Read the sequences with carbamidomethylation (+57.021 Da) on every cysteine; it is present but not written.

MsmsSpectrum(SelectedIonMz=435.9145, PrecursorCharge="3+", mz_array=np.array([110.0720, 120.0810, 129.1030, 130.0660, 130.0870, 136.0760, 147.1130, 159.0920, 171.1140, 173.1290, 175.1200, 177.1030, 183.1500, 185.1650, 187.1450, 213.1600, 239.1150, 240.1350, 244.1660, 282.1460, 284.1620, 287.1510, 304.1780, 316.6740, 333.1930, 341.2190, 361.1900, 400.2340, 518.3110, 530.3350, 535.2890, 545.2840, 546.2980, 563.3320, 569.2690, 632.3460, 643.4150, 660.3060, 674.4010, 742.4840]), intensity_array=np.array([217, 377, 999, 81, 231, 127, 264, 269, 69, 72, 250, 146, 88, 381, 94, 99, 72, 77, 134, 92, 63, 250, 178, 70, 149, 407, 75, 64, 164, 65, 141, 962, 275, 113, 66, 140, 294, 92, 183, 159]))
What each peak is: 120.0810 F immonium, 129.1030 y1-H2O, 130.0870 y1-NH3, 147.1130 y1, 159.0920 W immonium, 287.1510 b2-NH3, 304.1780 b2, 316.6740 y5 2+, 333.1930 y2, 400.2340 b3-NH3, 535.2890 y4, 632.3460 y5, 674.4010 b5
Putative peptide: FRLEKPTTWK
Probability correct: 0.99
PTMs: none
Elemental formula: C62H96N16O15
Calculated monoisotopic mass: 1304.7241 Da
Bond coverage: 5 of 9
Protein: NAD binding Rossmann fold oxidoreductase (NCU08882, Q7S754)
Organism: Neurospora crassa
Residues whose order the peaks leave open: F1-R2, L3-K5

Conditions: The sample analysed here came from Neurospora crassa. Recorded for this sample: strain: FGSC 2489; genotype: wild type; medium: Vogel's salts, pre-grown on 2% sucrose; treatment: D-xylose; dose: 2 mM; time: 2 minute. The digestion used trypsin. The measurements were made on Q Exactive.